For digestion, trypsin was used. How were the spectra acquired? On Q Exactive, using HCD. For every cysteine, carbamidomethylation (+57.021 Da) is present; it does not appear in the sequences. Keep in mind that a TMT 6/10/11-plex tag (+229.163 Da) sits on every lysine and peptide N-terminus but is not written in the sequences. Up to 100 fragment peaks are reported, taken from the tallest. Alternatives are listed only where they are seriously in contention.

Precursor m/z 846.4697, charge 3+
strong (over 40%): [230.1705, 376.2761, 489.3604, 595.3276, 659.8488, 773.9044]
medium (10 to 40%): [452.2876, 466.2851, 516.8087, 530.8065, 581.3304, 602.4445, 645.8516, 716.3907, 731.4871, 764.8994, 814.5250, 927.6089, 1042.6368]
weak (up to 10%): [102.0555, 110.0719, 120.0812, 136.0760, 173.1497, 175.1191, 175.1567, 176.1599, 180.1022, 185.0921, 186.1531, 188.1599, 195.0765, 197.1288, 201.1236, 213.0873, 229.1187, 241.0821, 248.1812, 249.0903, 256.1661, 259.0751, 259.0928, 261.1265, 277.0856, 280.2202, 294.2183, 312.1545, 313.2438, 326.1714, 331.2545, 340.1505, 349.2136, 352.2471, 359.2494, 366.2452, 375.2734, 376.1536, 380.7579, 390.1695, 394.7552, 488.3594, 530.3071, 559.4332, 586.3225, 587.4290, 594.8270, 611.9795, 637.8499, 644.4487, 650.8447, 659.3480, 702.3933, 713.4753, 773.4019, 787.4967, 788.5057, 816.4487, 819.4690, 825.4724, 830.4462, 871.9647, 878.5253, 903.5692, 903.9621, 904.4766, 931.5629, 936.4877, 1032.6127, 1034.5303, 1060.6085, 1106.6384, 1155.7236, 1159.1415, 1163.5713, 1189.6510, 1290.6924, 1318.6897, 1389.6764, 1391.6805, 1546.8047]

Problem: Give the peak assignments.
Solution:
376.2761 y1
489.3604 y2
602.4445 y3
878.5253 y5
1106.6384 y7
587.4290 b1
294.2183 b1 2+
644.4487 b2
731.4871 b3
366.2452 b3 2+
788.5057 b4
394.7552 b4 2+
931.5629 b5
466.2851 b5 2+
1060.6085 b6
530.8065 b6 2+
1189.6510 b7
595.3276 b7 2+
1318.6897 b8
659.8488 b8 2+
716.3907 b9 2+
1546.8047 b10
773.9044 b10 2+
830.4462 b11 2+
903.9621 b12 2+
359.2494 y1-NH3
814.5250 y5-CH4SO
927.6089 y6-CH4SO
1042.6368 y7-CH4SO
1155.7236 y8-CH4SO
713.4753 b3-H2O
586.3225 b7-H2O 2+
650.8447 b8-H2O 2+
764.8994 b10-H2O 2+
559.4332 a1
903.5692 a5
1032.6127 a6
1290.6924 a8
201.1236 int(ID-CO)
229.1187 int(ID)
241.0821 int(EE-H2O)
249.0903 int(M[+15.9949]E-CO)
259.0751 int(M[+15.9949]E-H2O)
259.0928 int(EE)
261.1265 int(IM[+15.9949])
277.0856 int(M[+15.9949]E)
376.1536 int(DIM[+15.9949])
390.1695 int(IM[+15.9949]E)
102.0555 imm(E)
230.1705 cleaved tag

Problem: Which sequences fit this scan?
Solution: KGSGE[+14.0157]EEEIDIM[+15.9949]ELLK (confidence 0.90)

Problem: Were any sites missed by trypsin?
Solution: 1 missed, following K1.

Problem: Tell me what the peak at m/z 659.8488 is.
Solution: m/z 659.8488 is due to b8 2+, that is, the first 8 residues (KGSGEEEE), charge 2+.